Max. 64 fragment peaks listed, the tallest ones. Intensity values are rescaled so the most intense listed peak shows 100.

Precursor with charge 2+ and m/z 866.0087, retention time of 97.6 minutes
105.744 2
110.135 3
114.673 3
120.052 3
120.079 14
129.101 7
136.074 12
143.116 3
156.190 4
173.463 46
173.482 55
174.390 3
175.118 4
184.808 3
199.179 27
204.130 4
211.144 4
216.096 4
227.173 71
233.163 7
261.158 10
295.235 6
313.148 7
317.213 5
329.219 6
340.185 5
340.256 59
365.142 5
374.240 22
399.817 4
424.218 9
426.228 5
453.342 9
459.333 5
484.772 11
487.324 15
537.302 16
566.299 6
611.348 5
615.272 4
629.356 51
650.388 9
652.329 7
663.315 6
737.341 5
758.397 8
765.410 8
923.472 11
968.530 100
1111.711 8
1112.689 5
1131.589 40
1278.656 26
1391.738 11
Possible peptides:
- ILILFYPLEPSQIGK	99%
Elemental formula: C85H135N17O21
Calculated mass: 1730.0018 Da
Precursor error: +0.6 ppm
Matched intensity: 72%
Bonds covered: 9 of 14
From protein: Coiled-coil-helix-coiled-coil-helix domain-containing protein 10, mitochondrial (H4Q32_019570, A0ABQ8LLH0)
Protein positions: 239-253
Observed mass: 1730.003 Da
Stretches of unproven order: P7-L8, P10-Q12, G14-K15
Peak assignments: 968.530 = y(9); 227.173 = b(2); 340.256 = b(3); 629.356 = y(6); 1131.589 = y(10); 199.179 = a(2); 1278.656 = y(11); 374.240 = internal-ILF; 537.302 = internal-ILFY; 487.324 = internal-LILF; 120.079 = F immonium; 136.074 = Y immonium; 1391.738 = y(12); 484.772 = y(9)++; 261.158 = internal-LF; 424.218 = internal-LFY; 453.342 = b(4); 758.397 = y(7); 313.148 = internal-PSQ; 233.163 = internal-LF-CO; 129.101 = y(1)-H2O; 566.299 = y(10)++; 426.228 = internal-PSQI; 317.213 = y(3); 340.185 = internal-PLE; 611.348 = y(6)-H2O; 204.130 = y(2); 216.096 = internal-SQ; 211.144 = internal-PL

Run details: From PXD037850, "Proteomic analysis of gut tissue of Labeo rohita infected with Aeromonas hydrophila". The sample is from Labeo rohita. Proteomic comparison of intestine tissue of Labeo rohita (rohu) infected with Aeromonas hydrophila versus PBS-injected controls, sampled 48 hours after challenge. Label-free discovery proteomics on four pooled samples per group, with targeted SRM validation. Sample details: material: intestine tissue; treatment: vehicle (PBS injection); time: 48 hours post infection. Digestion was done with trypsin. Precursors were fragmented using HCD; instrument: Orbitrap Fusion.